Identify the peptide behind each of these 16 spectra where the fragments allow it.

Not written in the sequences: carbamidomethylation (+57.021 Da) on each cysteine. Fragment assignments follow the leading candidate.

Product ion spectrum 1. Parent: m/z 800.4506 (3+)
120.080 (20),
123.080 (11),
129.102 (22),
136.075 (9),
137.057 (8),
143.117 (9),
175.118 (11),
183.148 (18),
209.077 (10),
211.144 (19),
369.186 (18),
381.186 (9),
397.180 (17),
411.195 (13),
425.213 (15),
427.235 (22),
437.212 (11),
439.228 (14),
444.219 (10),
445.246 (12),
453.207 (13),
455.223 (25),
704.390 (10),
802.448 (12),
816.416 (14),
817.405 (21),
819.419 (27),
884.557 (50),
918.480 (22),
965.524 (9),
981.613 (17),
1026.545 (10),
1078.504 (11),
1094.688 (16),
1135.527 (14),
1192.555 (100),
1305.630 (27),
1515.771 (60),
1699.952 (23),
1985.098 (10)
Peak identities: 175.118 [y1], 704.390 [y6], 819.419 [y7], 918.480 [y8], 1078.504 [y9], 1135.527 [y10], 1192.555 [y11], 1305.630 [y12], 1515.771 [y14], 884.557 [b8], 981.613 [b9], 1094.688 [b10], 183.148 [int LP-CO], 211.144 [int LP], 120.080 [Imm-F]
Potential peptides:
#1 VLKSVPFLPLLGGCVDDTILSR - fairly high, 90%
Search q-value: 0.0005
From protein: Large ribosomal subunit protein uL10m (Mrpl10, Q3TBW2)
Taxon: Mus musculus

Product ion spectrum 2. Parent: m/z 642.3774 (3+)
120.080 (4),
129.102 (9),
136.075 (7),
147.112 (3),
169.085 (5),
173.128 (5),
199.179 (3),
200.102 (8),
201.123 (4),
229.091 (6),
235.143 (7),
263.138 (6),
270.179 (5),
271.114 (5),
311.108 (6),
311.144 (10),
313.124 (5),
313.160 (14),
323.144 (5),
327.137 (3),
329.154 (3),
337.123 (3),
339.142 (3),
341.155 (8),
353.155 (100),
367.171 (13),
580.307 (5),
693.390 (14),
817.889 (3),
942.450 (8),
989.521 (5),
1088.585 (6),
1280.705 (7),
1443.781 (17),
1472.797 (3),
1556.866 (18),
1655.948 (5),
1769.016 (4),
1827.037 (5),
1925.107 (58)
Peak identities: 1443.781 [y13], 1556.866 [y14], 1769.016 [y16], 270.179 [b3], 129.102 [a2], 1925.107 [precursor]
Potential peptides:
#1 VGLVIGKGGETIKQLQER - low, 60%

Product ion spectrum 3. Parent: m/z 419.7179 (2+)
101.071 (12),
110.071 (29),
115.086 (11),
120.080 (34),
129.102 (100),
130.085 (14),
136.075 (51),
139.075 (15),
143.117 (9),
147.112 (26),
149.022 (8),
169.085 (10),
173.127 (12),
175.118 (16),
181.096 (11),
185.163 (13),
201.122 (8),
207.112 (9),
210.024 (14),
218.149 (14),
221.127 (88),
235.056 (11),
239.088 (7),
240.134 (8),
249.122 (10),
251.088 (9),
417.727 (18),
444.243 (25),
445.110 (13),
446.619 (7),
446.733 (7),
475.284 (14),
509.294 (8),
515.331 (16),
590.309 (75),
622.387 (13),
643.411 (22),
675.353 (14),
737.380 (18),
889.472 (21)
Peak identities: 147.112 [y1], 218.149 [y2], 475.284 [y5], 590.309 [y6], 737.380 [y7], 249.122 [b2], 129.102 [y1-H2O], 130.085 [y1-NH3], 201.122 [y2-NH3], 221.127 [a2], 120.080 [Imm-F]
Potential peptides:
#1 TFDSAVAK - high, 99%
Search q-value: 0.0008
From protein: MICOS complex subunit Mic60 (Immt, Q8CAQ8)
Taxon: Mus musculus

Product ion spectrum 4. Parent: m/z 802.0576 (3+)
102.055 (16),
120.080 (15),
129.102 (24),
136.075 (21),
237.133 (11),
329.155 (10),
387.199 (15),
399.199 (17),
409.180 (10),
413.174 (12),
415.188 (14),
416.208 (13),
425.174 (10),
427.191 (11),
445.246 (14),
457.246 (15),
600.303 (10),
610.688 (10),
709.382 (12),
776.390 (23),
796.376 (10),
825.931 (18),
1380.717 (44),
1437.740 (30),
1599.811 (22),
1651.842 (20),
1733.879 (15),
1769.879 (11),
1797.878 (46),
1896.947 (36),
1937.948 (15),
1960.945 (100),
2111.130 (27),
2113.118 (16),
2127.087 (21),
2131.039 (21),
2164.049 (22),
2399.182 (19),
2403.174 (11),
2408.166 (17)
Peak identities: 1380.717 [y12], 1437.740 [y13], 776.390 [y14(2+)], 825.931 [y15(2+)], 1797.878 [y16], 1960.945 [y17], 2131.039 [y19], 1733.879 [y16-CH4SO], 1896.947 [y17-CH4SO], 796.376 [precursor-NH3(3+)], 102.055 [Imm-E], 120.080 [Imm-F], 136.075 [Imm-Y]
Potential peptides:
#1 GSEGLYM[Oxidation]VNGPPHFTESTVLPR - fairly high, 90%
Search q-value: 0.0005
From protein: Eukaryotic translation initiation factor 2A (Eif2a, Q8BJW6)
Taxon: Mus musculus

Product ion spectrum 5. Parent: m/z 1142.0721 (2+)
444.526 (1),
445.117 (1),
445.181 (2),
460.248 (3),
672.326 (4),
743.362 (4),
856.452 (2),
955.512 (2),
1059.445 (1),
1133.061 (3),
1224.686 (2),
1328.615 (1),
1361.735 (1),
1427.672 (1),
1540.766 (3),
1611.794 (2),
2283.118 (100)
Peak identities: 460.248 [y4], 672.326 [y6], 743.362 [y7], 856.452 [y8], 955.512 [y9], 1224.686 [y12], 1361.735 [y13], 1059.445 [b10], 1328.615 [b13], 1427.672 [b14], 1540.766 [b15], 1611.794 [b16], 1133.061 [precursor-H2O(2+)], 2283.118 [precursor]
Potential peptides:
#1 SGYQQAASEHGLVVIAPDTSPR - fairly high, 90%
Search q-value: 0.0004
From protein: S-formylglutathione hydrolase (Esd, Q9R0P3)
Taxon: Mus musculus

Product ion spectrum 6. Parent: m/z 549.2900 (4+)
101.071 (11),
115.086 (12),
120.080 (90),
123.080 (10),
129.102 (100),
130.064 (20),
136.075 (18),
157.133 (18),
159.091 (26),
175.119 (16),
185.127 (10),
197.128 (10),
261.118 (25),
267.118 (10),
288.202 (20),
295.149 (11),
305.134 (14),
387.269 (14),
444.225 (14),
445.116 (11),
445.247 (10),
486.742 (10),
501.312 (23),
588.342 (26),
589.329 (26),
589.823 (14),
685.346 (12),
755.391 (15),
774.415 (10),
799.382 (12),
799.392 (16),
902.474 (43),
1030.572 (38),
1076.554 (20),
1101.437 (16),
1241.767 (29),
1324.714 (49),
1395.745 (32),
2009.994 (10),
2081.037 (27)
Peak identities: 175.119 [y1], 288.202 [y2], 387.269 [y3], 501.312 [y4], 588.342 [y5], 774.415 [y6], 902.474 [y8], 1030.572 [y9], 589.329 [y10(2+)], 1324.714 [y11], 1395.745 [y12], 755.391 [y13(2+)], 2009.994 [y18], 2081.037 [y19], 185.127 [b2], 685.346 [b7], 799.392 [b8], 157.133 [a2], 120.080 [Imm-F], 159.091 [Imm-W]
Potential peptides:
#1 IAKDEGANAFFKGAWSNVLR - high, 99%
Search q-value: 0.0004
From protein: ADP/ATP translocase 1 (Slc25a4, P48962)
Taxon: Mus musculus

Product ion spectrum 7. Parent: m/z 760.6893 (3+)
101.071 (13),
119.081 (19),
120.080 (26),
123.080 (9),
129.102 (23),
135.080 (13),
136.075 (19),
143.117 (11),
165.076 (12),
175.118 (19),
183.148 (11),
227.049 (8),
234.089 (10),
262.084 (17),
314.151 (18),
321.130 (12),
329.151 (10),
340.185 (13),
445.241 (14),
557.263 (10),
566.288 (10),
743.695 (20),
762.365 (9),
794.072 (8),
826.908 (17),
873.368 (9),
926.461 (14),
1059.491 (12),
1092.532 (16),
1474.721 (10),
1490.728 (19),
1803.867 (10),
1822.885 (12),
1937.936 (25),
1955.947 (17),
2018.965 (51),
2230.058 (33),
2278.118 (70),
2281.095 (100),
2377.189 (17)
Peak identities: 175.118 [y1], 566.288 [y4], 926.461 [y7], 1803.867 [y14], 2018.965 [y16], 262.084 [b2], 762.365 [y6-NH3], 234.089 [a2], 101.071 [Imm-Q], 120.080 [Imm-F], 136.075 [Imm-Y]
Potential peptides:
#1 TCNTM[Oxidation]NQFVNKFNVLYDR - fairly high, 90%
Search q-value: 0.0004

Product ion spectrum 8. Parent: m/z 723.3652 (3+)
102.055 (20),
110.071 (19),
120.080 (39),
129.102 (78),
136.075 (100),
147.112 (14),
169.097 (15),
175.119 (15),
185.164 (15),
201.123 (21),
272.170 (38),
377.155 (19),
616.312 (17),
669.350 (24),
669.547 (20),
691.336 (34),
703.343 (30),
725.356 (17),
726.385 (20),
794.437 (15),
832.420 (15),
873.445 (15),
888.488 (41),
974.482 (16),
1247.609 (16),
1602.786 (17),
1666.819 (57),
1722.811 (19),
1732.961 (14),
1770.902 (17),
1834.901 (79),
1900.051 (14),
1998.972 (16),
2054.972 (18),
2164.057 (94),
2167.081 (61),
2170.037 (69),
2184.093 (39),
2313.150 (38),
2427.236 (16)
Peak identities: 147.112 [y1], 691.336 [y6], 1666.819 [y15], 1834.901 [y17], 2054.972 [y19], 616.312 [b12(2+)], 129.102 [y1-H2O], 873.445 [y8-CH4SO], 1770.902 [y17-CH4SO], 120.080 [Imm-F], 136.075 [Imm-Y]
Potential peptides:
#1 IGYPAPNFKATAVM[Oxidation]PDGQFK - fairly high, 90%
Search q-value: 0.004
From protein: Peroxiredoxin-1 (Prdx1, P35700)
Taxon: Mus musculus

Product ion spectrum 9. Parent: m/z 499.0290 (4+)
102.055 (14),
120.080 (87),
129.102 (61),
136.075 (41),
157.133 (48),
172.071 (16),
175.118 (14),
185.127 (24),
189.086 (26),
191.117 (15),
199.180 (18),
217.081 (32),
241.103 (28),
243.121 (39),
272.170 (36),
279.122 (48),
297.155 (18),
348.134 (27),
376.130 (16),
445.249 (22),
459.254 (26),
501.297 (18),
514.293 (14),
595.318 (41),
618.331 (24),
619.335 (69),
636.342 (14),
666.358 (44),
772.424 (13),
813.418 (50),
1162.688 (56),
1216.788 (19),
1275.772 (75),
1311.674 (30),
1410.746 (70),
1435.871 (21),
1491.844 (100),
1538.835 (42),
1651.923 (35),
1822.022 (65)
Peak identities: 175.118 [y1], 272.170 [y2], 514.293 [y4], 1311.674 [y11], 1410.746 [y12], 1538.835 [y13], 1651.923 [y14], 1822.022 [y16], 172.071 [b2], 102.055 [Imm-E]
Potential peptides:
#1 GNGLIKVNGRPLEMIEPR - fairly high, 90%
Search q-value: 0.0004

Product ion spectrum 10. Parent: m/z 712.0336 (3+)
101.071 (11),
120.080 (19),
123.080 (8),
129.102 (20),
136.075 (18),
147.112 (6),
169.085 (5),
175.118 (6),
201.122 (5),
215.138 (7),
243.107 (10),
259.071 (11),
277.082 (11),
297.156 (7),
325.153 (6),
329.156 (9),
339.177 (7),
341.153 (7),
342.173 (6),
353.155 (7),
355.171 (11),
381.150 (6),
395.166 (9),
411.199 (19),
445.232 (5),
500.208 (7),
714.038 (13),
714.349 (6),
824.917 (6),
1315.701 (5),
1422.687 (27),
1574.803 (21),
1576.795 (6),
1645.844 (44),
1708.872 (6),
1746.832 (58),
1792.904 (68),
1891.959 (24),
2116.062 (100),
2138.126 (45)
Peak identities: 147.112 [y1], 1315.701 [y12], 1574.803 [y14], 1645.844 [y15], 1792.904 [y16], 1891.959 [y17], 243.107 [b2], 342.173 [b3], 129.102 [y1-H2O], 325.153 [b3-NH3], 101.071 [a1], 120.080 [Imm-F]
Potential peptides:
#1 QNVFACVRQPSQGPTFGIK - fairly high, 90%
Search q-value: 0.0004

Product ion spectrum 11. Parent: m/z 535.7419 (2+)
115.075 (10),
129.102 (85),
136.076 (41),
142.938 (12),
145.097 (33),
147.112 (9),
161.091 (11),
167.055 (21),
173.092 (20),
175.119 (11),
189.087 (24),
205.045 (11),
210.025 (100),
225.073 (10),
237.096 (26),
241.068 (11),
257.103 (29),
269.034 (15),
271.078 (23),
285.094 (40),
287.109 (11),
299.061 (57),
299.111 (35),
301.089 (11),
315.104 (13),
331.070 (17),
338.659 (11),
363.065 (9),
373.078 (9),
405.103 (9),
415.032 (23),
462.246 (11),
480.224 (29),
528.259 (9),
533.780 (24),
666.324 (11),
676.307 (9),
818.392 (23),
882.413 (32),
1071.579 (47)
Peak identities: 175.119 [y1], 480.224 [y4], 666.324 [y6], 189.087 [b2], 161.091 [a2]
Potential peptides:
#1 TSSESVGTM[Oxidation]R - fairly high, 90%
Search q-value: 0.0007
From protein: Serine/threonine-protein kinase 3 (Stk3, Q9JI10)
Taxon: Mus musculus

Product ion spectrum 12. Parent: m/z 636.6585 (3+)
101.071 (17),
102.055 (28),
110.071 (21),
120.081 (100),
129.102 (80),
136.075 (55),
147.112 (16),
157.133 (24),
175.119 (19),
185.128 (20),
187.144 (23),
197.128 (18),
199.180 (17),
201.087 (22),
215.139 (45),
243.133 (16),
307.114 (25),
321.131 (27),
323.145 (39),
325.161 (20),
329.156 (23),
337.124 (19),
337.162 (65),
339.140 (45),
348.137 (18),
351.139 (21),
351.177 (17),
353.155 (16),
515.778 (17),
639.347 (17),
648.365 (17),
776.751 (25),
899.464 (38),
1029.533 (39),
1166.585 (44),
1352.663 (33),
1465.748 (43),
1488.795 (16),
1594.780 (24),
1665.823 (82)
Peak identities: 175.119 [y1], 1029.533 [y8], 1166.585 [y9], 1352.663 [y10], 1465.748 [y11], 1594.780 [y12], 1665.823 [y13], 243.133 [b2], 102.055 [a1], 215.139 [a2], 101.071 [Imm-Q], 110.071 [Imm-H]
Potential peptides:
#1 ELAELWHNQEELLQR - high, 98%
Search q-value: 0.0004
From protein: Enhancer of mRNA-decapping protein 4 (Edc4, Q3UJB9)
Taxon: Mus musculus

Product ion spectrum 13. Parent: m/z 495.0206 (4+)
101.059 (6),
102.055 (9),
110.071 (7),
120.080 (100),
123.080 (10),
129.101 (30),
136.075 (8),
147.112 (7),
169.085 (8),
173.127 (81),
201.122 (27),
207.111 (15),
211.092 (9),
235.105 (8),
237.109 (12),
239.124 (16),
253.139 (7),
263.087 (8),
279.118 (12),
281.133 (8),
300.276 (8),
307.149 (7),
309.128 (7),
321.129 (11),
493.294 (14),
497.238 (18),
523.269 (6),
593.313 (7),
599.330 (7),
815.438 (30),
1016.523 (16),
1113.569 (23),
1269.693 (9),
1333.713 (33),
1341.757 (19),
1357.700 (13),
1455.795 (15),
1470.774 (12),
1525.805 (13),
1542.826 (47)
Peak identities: 147.112 [y1], 1341.757 [y12], 1455.795 [y13], 1542.826 [y14], 815.438 [y15(2+)], 201.122 [b2], 129.101 [y1-H2O], 1525.805 [y14-NH3], 173.127 [a2], 207.111 [int FS-CO], 235.105 [int FS], 120.080 [Imm-F]
Potential peptides:
#1 SLFSSNGGVVKGFKFFQK - fairly high, 90%
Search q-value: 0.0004
From protein: Polypyrimidine tract-binding protein 1 (Ptbp1, P17225)
Taxon: Mus musculus

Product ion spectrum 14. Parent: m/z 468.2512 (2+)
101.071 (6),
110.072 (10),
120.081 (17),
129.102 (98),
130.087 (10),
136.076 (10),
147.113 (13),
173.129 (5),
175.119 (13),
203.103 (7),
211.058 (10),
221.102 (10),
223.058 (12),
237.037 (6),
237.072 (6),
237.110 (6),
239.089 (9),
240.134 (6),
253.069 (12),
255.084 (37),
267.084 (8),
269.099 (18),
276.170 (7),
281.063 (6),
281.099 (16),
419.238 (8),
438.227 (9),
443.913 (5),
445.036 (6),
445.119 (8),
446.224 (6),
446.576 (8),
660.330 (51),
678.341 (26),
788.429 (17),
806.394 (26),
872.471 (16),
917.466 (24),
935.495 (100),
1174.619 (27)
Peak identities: 175.119 [y1], 419.238 [y3], 678.341 [y5], 806.394 [y6], 240.134 [b2-NH3], 101.071 [Imm-Q], 120.081 [Imm-F]
Potential peptides:
#1 KQCVPFR as its M+1 isotope - fairly high, 85%

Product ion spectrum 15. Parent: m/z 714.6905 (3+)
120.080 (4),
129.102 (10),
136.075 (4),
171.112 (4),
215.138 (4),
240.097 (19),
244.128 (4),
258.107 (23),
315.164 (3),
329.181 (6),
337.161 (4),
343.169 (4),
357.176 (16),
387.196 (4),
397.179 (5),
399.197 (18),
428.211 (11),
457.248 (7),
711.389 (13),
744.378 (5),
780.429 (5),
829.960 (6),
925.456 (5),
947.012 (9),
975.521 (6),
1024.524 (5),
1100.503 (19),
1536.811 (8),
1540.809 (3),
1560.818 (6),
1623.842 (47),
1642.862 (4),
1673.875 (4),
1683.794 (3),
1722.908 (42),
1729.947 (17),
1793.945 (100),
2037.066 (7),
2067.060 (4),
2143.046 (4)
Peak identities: 457.248 [y4], 744.378 [y6], 1100.503 [y10], 343.169 [y3-NH3], 215.138 [a2]
Potential peptides:
#1 LEDWLGKTVPGSDWTPNAR - low, 60%

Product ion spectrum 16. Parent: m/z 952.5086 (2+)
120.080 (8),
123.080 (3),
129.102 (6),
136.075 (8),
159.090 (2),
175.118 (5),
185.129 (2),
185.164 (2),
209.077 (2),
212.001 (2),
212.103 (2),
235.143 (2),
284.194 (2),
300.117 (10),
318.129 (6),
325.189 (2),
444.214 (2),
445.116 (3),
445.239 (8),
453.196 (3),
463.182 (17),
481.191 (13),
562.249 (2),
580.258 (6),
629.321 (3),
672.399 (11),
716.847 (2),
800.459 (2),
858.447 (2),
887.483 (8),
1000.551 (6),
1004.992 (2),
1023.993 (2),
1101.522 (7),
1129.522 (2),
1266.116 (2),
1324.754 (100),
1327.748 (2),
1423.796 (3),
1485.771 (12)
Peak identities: 175.118 [y1], 672.399 [y6], 800.459 [y7], 887.483 [y8], 1324.754 [y12], 318.129 [b3], 481.191 [b4], 580.258 [b5], 300.117 [b3-H2O], 463.182 [b4-H2O], 562.249 [b5-H2O], 453.196 [a4], 212.103 [int PN], 136.075 [Imm-Y]
Potential peptides:
#1 DTTYVPNLLSQPSSLIR - fairly high, 90%
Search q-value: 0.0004
From protein: Apoptosis-enhancing nuclease (Aen, Q9CZI9)
Taxon: Mus musculus

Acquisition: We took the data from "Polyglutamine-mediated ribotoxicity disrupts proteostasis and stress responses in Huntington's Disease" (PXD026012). The study covers Homo sapiens and Mus musculus. The study asks how polyglutamine-expanded huntingtin disrupts translation, leading to ribosome pausing, collisions and eIF5A depletion in Huntington's disease models. Proteomics was done on isolated polysomes, including RNase-digested polysomes, and on detergent-resistant aggregate fractions from HD mouse brain and cultured cells. Polysome or detergent-resistant aggregate proteins precipitated with methanol-chloroform, reduced, alkylated and trypsin digested in urea. Peptides were separated by nanoLC on a C18 EASY-Spray column and analysed by data-dependent MS/MS on a Q Exactive Plus or Orbitrap Elite. Proteins were cut into peptides with trypsin. Processing: isotope clusters collapsed and converted to charge 1; other peaks left as measured.